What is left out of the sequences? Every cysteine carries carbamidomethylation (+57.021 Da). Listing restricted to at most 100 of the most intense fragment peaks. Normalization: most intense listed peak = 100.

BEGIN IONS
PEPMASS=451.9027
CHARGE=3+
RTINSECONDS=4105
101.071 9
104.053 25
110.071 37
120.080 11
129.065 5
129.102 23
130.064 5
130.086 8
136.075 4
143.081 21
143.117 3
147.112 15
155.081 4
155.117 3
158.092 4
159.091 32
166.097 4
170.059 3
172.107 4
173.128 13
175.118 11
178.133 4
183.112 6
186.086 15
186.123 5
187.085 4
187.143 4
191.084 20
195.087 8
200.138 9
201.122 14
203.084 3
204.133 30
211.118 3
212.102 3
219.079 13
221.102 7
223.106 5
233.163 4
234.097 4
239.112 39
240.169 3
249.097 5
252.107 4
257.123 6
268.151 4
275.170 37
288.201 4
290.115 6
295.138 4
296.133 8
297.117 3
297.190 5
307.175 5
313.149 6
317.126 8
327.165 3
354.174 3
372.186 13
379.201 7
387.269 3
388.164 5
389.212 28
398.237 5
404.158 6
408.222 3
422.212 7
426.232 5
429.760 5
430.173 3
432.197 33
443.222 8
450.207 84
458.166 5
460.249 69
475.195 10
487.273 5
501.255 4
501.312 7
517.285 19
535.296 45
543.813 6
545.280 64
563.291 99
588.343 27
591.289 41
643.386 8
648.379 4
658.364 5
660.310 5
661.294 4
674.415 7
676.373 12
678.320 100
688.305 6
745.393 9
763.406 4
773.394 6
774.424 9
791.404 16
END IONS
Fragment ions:
147.11  y1
204.13  y2
275.17  y3
389.21  y4
460.25  y5
591.29  y6
678.32  y7
791.40  y8
239.11  b2
296.13  b3
450.21  b5
563.29  b6
676.37  b7
763.41  b8
129.10  y1-H2O
130.09  y1-NH3
186.12  y2-H2O
372.19  y4-NH3
443.22  y5-NH3
660.31  y7-H2O
661.29  y7-NH3
773.39  y8-H2O
221.10  b2-H2O
432.20  b5-H2O
545.28  b6-H2O
658.36  b7-H2O
745.39  b8-H2O
211.12  a2
422.21  a5
535.30  a6
648.38  a7
101.07  internal-AG-CO
129.07  internal-AG
155.08  internal-GP
158.09  internal-AN-CO
173.13  internal-LS-CO
183.11  internal-LS-H2O
186.09  internal-AN
191.08  internal-SM-CO
201.12  internal-LS
203.08  internal-MA
212.10  internal-GPG
219.08  internal-SM
257.12  internal-ANA
290.12  internal-SMA
313.15  internal-TGPG
317.13  internal-MAN
388.16  internal-MANA
404.16  internal-SMAN
104.05  M immonium
110.07  H immonium
Peptide candidates: {"HTGPGILSMANAGK": 0.99}
Backbone bonds with an ion: 11 of 13
Order taken from the database: H1-T2, P4-G5

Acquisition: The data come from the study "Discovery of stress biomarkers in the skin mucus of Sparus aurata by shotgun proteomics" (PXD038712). Organism(s): Sparus aurata. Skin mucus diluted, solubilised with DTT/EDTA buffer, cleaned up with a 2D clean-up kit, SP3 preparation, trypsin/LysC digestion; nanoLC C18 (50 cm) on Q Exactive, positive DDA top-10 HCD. Sample conditions: material: skin mucus; treatment: hypoxia. The digesting enzyme was trypsin. Measurements were performed with Q Exactive as the instrument.